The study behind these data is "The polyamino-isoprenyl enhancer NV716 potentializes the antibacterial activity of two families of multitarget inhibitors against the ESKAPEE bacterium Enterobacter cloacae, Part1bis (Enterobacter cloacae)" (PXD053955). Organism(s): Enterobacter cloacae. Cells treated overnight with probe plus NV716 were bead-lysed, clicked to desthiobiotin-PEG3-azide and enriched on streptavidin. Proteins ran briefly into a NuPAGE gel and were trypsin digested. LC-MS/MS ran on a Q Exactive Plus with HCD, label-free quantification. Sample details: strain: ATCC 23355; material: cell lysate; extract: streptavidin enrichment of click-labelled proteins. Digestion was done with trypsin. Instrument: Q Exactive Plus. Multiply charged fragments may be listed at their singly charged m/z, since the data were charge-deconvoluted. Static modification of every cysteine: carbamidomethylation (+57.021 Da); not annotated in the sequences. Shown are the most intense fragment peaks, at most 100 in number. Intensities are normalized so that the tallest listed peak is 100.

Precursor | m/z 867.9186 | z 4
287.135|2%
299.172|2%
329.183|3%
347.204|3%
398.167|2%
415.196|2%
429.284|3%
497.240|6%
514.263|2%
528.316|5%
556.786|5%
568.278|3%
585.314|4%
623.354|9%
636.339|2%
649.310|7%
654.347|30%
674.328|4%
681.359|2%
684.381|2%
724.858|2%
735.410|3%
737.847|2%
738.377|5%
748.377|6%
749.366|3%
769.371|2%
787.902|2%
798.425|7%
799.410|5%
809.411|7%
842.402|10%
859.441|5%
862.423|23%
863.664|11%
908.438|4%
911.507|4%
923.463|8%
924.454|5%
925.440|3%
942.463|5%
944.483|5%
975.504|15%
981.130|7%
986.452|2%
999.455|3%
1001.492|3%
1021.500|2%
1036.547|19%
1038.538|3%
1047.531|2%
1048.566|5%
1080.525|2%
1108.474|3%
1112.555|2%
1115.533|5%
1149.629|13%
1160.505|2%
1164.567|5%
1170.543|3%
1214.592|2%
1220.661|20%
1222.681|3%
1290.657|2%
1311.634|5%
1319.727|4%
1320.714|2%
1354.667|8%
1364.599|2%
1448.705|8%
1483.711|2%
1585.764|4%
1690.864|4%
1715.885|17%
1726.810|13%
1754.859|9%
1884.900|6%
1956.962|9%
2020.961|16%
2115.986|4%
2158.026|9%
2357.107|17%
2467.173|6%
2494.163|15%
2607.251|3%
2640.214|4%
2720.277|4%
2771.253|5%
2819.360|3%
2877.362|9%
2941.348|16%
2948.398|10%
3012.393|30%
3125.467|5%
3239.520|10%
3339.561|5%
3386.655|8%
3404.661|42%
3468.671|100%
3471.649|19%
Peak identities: {"299.172": "internal NLA", "329.183": "internal TNL", "528.316": "b5", "556.786": "y9^2", "585.314": "y5-64", "649.310": "y5", "674.328": "y18^3", "684.381": "y6-64", "724.858": "b13^2", "748.377": "y6", "798.425": "y7-64", "862.423": "y7", "863.664": "parent-17^4", "911.507": "y8-64", "942.463": "y17^2", "944.483": "b9", "975.504": "y8", "981.130": "y26^3", "1048.566": "y9-64", "1080.525": "y29^3", "1112.555": "y9", "1164.567": "b11", "1170.543": "b22-17^2", "1311.634": "b12", "1354.667": "y12", "1448.705": "b13", "1483.711": "y13", "1585.764": "b14", "1690.864": "y16-64", "1754.859": "y16", "1956.962": "y18-64", "2020.961": "y18", "2158.026": "y19", "2357.107": "b22", "2494.163": "b23", "2607.251": "b24", "2640.214": "y23", "2771.253": "y24", "2877.362": "y26-64", "2941.348": "y26", "2948.398": "y27-64", "3012.393": "y27", "3125.467": "y28", "3239.520": "y29", "3468.671": "parent"}
Leading candidate: KTNLAGLMDGYFHHEASIEGGQHLNVNVM[Oxidation]NR
How sure: 0.99
Formula: C148H230N46O47S2; Share of listed intensity explained: 55%; Bond coverage: 19 of 30; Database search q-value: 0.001; Observed mass: 3467.645 Da